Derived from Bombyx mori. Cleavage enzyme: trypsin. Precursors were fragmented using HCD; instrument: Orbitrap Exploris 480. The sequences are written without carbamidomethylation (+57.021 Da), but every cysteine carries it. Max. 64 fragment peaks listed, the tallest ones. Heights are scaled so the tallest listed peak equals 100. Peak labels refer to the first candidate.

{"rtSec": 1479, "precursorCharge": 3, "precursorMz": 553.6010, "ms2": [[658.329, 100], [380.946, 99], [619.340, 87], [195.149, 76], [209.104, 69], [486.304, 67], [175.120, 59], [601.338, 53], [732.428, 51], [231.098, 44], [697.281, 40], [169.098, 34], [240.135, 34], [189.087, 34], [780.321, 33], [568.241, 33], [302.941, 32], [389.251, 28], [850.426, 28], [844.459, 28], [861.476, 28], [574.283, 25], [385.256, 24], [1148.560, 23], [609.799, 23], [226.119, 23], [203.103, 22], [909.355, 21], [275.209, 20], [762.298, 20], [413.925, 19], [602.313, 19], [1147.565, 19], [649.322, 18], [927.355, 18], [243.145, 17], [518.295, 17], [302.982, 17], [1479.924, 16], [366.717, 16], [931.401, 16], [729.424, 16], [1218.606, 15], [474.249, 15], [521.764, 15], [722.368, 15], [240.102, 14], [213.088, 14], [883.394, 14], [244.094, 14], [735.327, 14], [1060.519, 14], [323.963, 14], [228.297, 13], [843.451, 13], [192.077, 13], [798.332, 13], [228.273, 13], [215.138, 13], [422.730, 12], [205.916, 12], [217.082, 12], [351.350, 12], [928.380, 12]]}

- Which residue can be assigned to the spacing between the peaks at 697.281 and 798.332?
  Gap: 101.051 | Match: threonine (T) | Residue mass: 101.048

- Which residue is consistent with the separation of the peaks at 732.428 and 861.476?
  For a gap of 129.048, the match is glutamate (E), with residue mass 129.043.

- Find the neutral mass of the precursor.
  That works out to 1657.781 Da: (m/z − 1.00728) × 3.

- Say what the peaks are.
  619.340,y5
209.104,b2
601.338,y5-18
732.428,y6
697.281,b6
780.321,b7-18
568.241,b5
389.251,y3
861.476,y7
909.355,b8-18
275.209,y2
602.313,y5-17
518.295,y4
366.717,y6^2+
843.451,y7-18
798.332,b7
422.730,y7-17^2+

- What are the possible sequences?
  AHTEEETELTENKK
Certainty: 99%
Close rivals: none

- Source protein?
  RRM domain-containing protein (A0A8R2ANX3), residues 621 to 634.

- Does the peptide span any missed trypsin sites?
  1 left uncut: after K13.

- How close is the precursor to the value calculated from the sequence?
  The computed m/z is 553.6004; the error is therefore +1.0 ppm.